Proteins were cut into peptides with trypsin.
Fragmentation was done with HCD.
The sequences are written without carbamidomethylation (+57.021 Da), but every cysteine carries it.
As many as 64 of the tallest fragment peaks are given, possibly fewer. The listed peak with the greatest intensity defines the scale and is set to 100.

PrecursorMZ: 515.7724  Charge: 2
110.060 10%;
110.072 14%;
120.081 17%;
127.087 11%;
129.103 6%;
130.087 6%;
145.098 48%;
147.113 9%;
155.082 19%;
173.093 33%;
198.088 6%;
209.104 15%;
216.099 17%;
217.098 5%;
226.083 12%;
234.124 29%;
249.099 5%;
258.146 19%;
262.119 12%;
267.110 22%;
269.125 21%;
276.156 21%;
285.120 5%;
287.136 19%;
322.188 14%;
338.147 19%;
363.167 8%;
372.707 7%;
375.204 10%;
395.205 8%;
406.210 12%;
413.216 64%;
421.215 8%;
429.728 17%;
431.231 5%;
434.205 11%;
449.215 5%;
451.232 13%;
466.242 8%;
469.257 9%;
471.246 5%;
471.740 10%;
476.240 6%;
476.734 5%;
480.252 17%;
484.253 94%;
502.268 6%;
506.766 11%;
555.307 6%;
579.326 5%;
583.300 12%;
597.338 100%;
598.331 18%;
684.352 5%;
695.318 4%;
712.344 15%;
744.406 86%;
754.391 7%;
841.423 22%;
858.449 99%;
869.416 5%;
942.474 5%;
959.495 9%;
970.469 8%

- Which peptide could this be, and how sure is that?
  ATNFLAHEK [0.99]

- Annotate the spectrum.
  110.072 -> imm(H), 120.081 -> imm(F), 129.103 -> y1-H2O, 130.087 -> y1-NH3, 145.098 -> a2, 147.113 -> y1, 155.082 -> b2-H2O, 173.093 -> b2, 198.088 -> internal-TN-H2O, 209.104 -> internal-AH, 216.099 -> internal-TN, 234.124 -> internal-NF-CO, 249.099 -> internal-HE-H2O, 258.146 -> y2-H2O, 262.119 -> internal-NF, 267.110 -> internal-HE, 269.125 -> b3-H2O, 276.156 -> y2, 287.136 -> b3, 322.188 -> internal-LAH, 338.147 -> internal-AHE, 363.167 -> internal-TNF, 372.707 -> y6²⁺, 375.204 -> internal-NFL, 395.205 -> y3-H2O, 406.210 -> a4, 413.216 -> y3, 421.215 -> y7-NH3²⁺, 429.728 -> y7²⁺, 434.205 -> b4, 451.232 -> internal-LAHE, 466.242 -> y4-H2O, 469.257 -> internal-FLAH, 471.246 -> y8-H2O²⁺, 471.740 -> y8-NH3²⁺, 480.252 -> y8²⁺, 484.253 -> y4, 506.766 -> parent-H2O²⁺, 579.326 -> y5-H2O, 597.338 -> y5, 744.406 -> y6, 841.423 -> y7-NH3, 858.449 -> y7, 942.474 -> y8-NH3, 959.495 -> y8

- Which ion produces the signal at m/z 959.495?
  m/z 959.495 is y8: the last 8 residues (TNFLAHEK), charge 1+.

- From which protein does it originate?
  Elongation factor 1-delta (EEF1D, P29692), residues 2 to 10.

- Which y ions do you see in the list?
  y1, y2, y3, y4, y5, y6, y7 and y8.

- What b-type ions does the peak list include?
  b2, b3 and b4.